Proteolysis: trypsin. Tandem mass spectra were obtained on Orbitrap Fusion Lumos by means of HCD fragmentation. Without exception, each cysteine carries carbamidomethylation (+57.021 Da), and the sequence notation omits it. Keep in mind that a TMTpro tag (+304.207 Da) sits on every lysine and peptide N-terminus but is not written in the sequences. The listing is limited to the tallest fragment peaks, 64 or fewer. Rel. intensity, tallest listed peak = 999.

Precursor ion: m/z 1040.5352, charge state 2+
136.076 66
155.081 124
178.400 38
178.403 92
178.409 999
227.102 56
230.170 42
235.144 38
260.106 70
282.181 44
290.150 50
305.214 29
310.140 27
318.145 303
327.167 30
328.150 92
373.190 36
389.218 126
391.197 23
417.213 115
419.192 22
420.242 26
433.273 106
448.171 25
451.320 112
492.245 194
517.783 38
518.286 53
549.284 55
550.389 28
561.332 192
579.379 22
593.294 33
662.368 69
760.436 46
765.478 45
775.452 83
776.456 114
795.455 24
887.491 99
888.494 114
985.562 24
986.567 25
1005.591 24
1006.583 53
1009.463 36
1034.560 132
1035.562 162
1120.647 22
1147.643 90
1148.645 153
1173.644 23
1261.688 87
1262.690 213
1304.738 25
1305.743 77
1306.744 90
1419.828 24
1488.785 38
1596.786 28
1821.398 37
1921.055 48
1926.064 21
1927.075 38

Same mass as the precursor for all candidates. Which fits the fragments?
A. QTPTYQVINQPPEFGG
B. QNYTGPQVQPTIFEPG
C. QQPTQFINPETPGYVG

C.

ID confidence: very high, 99%
Peak assignments: 136.076 Y immonium; 305.214 tag ion; 433.273 b1; 492.245 y5; 561.332 b2; 593.294 y6; 887.491 b5; 1034.560 b6; 1035.562 b6+i; 1147.643 b7; 1261.688 b8